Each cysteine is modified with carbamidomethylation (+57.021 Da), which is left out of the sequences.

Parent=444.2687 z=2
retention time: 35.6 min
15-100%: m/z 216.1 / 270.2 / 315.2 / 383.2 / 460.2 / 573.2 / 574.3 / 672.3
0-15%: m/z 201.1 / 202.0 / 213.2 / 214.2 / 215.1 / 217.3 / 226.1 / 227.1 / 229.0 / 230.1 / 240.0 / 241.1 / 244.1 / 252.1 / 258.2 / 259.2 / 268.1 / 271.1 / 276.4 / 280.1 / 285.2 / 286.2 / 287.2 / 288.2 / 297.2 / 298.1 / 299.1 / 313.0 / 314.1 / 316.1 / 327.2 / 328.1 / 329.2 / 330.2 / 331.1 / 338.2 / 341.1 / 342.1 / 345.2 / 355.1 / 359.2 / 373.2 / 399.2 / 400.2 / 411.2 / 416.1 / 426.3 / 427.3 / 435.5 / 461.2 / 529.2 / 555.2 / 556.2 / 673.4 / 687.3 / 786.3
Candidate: TNVLTALR
Posterior probability: 99%
Next best: none found
Chemical formula: C38H70N12O12 | Monoisotopic mass: 886.5236 Da | Mass error: -0.9 ppm | Backbone bonds with an ion: 6 of 7 | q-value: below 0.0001 | Taxon: Bacillus subtilis | Neutral mass: 886.523 Da
Explained peaks: 216.1 = b2, 270.2 = y2-18, 288.2 = y2, 297.2 = b3-18, 298.1 = b3-17, 315.2 = b3, 359.2 = y3, 411.2 = b4-17, 460.2 = y4, 461.2 = y4 isotope, 529.2 = b5, 573.2 = y5, 574.3 = y5 isotope, 672.3 = y6, 673.4 = y6 isotope, 786.3 = y7

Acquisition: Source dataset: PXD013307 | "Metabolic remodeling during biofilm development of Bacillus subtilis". The origin of the sample is Bacillus subtilis subsp. subtilis NCIB 3610 = ATCC 6051 = DSM 10. The sample: strain: NCIB 3610; material: pellicle biofilm cells; time: 28 h. Protease used: trypsin. Acquired with HCD fragmentation. Expect fragment mass errors of up to 0.5 m/z.